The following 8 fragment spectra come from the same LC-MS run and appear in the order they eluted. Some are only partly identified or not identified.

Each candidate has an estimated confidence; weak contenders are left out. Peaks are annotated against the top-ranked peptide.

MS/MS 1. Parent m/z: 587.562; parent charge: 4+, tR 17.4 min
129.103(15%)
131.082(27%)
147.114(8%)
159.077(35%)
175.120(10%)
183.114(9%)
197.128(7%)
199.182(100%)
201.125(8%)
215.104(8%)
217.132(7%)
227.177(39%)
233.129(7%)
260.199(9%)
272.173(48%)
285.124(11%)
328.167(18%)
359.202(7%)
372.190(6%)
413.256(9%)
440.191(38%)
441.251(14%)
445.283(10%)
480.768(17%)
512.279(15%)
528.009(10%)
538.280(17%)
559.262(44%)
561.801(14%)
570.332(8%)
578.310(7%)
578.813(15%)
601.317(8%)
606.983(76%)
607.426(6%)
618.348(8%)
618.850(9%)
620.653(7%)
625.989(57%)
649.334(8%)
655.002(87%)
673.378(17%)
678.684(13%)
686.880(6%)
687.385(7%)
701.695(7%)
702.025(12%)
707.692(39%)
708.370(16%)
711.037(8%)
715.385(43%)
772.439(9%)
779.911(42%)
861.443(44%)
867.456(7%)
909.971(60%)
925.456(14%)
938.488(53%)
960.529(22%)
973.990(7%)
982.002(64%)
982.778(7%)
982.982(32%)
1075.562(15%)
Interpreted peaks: {"175.12": "y1", "272.17": "y2", "512.28": "y9++", "561.80": "y10++", "618.35": "y11++", "686.88": "y12++", "715.39": "y13++", "779.91": "y14++", "861.44": "y15++", "938.49": "y17++", "625.99": "y17+++", "982.00": "y18++", "655.00": "y18+++", "678.68": "y19+++", "707.69": "y20+++", "227.18": "b2", "909.97": "b18++", "606.98": "b18+++", "199.18": "a2", "131.08": "internal-SA-CO", "159.08": "internal-SA", "183.11": "internal-LS-H2O", "201.13": "internal-LS", "618.85": "y11++ iso1", "687.39": "y12++ iso1"}
Likeliest peptide: ILSASGPYEGHLVRPSD[-18.0106]GKEPR
Posterior probability: 35%
Not ruled out: ILSASGPYEGHLVRPS[-18.0106]DGKEPR [35%]; ILSASGPYEGHLVRPSDGKE[-18.0106]PR [20%]

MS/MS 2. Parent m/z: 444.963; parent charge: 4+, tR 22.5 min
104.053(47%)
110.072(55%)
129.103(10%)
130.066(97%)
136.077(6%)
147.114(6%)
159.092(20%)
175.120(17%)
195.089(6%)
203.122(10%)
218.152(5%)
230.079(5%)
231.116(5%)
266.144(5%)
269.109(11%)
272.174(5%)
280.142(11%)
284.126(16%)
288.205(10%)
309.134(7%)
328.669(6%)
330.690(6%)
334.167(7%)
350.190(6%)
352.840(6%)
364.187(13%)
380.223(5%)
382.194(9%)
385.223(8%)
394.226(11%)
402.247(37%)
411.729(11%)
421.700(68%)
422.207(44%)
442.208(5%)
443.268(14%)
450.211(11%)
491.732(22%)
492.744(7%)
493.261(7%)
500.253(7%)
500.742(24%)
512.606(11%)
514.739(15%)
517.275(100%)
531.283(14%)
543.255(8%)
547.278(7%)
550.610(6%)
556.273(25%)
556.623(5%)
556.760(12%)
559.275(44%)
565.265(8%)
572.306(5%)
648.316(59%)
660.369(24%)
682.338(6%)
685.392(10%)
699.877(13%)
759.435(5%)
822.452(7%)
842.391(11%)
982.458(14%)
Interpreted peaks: no ion series assigned
Likeliest peptide: unknown

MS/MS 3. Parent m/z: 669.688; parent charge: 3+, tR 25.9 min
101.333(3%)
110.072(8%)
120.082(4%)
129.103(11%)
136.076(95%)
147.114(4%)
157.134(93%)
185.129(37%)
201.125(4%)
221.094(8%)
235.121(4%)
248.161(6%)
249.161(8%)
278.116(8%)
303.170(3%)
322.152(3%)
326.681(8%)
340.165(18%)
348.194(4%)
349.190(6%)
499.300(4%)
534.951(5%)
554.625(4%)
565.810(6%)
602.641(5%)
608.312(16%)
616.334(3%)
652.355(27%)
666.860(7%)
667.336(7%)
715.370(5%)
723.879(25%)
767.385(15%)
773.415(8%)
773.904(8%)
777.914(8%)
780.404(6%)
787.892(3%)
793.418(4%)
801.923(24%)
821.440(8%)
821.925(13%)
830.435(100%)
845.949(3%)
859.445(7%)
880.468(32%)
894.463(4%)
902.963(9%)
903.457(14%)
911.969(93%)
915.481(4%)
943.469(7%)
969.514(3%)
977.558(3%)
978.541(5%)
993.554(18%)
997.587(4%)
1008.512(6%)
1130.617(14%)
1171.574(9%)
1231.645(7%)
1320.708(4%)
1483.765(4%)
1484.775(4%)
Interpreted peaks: {"340.17": "y3", "652.36": "y6", "326.68": "y6++", "767.39": "y7", "880.47": "y8", "993.55": "y9", "1130.62": "y10", "565.81": "y10++", "616.33": "y11++", "666.86": "y12++", "723.88": "y13++", "773.42": "y14++", "801.92": "y15++", "830.44": "y16++", "911.97": "y17++", "608.31": "y17+++", "185.13": "b2", "348.19": "b3", "322.15": "y3-H2O", "715.37": "y13-NH3++", "793.42": "y15-NH3++", "821.44": "y16-H2O++", "821.93": "y16-NH3++", "902.96": "y17-H2O++", "903.46": "y17-NH3++", "859.45": "b9-H2O", "157.13": "a2", "221.09": "internal-YG", "235.12": "internal-PH", "278.12": "internal-YGG", "110.07": "imm(H)", "136.08": "imm(Y)"}
Likeliest peptide: ALYGGVNTTHILDGRVPHS
Posterior probability: 99%
Monoisotopic mass: 2006.0334 Da | Residues the ladder does not order: A1-L2, G14-V16, P17-S19

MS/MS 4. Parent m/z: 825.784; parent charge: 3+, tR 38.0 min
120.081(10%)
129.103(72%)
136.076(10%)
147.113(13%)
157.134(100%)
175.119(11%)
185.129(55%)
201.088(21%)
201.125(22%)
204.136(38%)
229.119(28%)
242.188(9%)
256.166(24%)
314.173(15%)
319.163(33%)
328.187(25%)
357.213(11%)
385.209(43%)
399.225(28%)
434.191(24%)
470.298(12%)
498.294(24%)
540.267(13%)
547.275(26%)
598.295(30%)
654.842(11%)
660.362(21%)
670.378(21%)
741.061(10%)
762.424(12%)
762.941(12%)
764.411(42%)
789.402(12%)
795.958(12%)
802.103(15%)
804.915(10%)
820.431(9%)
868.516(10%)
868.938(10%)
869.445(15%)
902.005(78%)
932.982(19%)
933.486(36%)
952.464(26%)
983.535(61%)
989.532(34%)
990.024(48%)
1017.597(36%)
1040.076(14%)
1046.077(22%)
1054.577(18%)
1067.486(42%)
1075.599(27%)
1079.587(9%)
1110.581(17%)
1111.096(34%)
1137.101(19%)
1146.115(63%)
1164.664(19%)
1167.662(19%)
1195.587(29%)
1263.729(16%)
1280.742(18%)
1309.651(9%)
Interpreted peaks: no ion series assigned
Likeliest peptide: no peptide assigned

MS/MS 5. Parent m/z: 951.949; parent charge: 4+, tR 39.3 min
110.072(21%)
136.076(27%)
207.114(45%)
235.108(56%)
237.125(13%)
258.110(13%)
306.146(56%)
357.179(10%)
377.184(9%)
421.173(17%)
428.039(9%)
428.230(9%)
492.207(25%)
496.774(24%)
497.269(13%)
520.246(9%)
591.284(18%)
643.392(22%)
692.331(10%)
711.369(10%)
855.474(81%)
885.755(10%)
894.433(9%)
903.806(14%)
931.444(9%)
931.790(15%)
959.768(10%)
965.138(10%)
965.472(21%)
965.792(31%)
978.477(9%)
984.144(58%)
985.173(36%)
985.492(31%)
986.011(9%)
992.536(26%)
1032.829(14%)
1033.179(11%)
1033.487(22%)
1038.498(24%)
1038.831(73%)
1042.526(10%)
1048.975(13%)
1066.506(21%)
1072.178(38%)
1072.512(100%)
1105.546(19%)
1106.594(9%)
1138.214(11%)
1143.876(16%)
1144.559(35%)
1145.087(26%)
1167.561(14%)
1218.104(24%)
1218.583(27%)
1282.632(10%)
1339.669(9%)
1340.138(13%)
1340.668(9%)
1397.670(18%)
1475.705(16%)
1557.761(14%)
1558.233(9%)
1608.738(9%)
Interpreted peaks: no ion series assigned
Likeliest peptide: no confident match

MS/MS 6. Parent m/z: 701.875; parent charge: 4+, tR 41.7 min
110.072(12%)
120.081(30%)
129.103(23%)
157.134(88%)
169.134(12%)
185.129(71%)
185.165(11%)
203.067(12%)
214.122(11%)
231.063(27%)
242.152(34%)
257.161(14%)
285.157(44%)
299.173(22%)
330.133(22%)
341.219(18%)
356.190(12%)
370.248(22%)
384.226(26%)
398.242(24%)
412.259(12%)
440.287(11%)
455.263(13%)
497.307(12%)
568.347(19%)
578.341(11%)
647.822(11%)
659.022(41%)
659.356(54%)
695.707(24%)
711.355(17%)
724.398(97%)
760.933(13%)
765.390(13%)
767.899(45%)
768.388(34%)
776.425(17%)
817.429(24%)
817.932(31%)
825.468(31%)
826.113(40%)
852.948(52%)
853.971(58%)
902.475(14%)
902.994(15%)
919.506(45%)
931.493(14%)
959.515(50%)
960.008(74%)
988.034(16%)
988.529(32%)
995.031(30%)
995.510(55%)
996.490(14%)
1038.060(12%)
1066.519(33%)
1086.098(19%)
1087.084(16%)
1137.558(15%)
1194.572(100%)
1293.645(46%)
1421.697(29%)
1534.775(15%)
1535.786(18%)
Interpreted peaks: {"578.34": "y10++", "760.93": "y13++", "853.97": "y15++", "919.51": "y16++", "988.03": "y17++", "659.02": "y17+++", "1086.10": "y19++", "724.40": "y19+++", "776.43": "y21+++", "825.47": "y22+++", "231.06": "b2", "330.13": "b3", "203.07": "a2", "242.15": "internal-LAG", "110.07": "imm(H)", "120.08": "imm(F)", "659.36": "y17+++ iso1", "988.53": "y17++ iso1"}
Likeliest peptide: DDVFGVPVHMSVLHDAVVWQLAGRR as its M+1 isotope
Posterior probability: 90%
Monoisotopic mass: 2802.4388 Da | Residues the ladder does not order: G5-V6, P7-V8, S11-V12, L13-D15, A16-R25

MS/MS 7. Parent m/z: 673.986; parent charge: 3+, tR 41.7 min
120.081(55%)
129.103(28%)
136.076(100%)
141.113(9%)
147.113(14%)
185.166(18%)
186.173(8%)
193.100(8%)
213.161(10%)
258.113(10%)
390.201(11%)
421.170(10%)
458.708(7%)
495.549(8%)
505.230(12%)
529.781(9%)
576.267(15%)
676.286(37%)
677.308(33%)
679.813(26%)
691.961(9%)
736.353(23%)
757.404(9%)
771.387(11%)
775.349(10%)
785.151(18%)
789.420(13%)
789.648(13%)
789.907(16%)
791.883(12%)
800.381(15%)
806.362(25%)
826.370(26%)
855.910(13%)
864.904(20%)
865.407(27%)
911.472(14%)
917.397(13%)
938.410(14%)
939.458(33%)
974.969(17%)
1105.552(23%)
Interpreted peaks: no ion series assigned
Likeliest peptide: no reliable match

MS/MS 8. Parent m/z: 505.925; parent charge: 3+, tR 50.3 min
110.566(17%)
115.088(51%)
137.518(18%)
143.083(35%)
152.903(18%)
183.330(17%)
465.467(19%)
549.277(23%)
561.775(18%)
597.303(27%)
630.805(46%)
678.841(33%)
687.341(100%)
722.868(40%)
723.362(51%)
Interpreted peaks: {"630.81": "y10++", "722.87": "y12++", "143.08": "b2", "549.28": "b10++", "678.84": "y11-NH3++", "115.09": "a2"}
Likeliest peptide: AALAEKDFHNTE[+14.0157]R
Posterior probability: 15%
Not ruled out: AALAEKD[+14.0157]FHNTER [15%]

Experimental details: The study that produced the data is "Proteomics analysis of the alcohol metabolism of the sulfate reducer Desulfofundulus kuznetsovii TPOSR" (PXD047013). The sample material stems from Desulfofundulus sp. TPOSR. Sample conditions: strain: TPOSR (DSM 110707); genome: GCF_011393055.1; material: cells; treatment: lactate (20 mM) as electron donor; time: mid-exponential phase. The proteins underwent trypsin digestion. Precursors were fragmented using HCD; instrument: Orbitrap Exploris 480.